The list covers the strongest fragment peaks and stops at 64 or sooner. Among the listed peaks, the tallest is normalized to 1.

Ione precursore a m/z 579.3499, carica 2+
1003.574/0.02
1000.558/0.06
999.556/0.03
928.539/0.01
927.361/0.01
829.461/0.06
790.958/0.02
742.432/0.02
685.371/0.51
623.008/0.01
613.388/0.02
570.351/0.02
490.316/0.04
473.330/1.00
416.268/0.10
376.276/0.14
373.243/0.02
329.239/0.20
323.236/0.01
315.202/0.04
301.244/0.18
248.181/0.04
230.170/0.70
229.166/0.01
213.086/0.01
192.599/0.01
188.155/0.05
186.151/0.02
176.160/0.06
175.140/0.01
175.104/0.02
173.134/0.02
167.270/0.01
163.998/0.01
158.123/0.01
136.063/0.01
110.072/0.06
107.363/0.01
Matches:
1. (tmt)-VSGPDPK(tmt), uncertain
What each peak is: 213.086 = int(PD) | 230.170 = intact tag | 301.244 = a1 | 329.239 = b1 | 376.276 = y1 | 416.268 = b2 | 473.330 = y2 | 570.351 = b4 | 685.371 = b5 | 742.432 = y5 | 829.461 = y6

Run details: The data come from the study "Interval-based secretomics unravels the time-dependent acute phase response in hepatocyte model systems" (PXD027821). Source organism: Homo sapiens. Experimental condition: material: secretome (cell culture supernatant). Peptides were generated by digestion with trypsin. Instrument used: Q Exactive.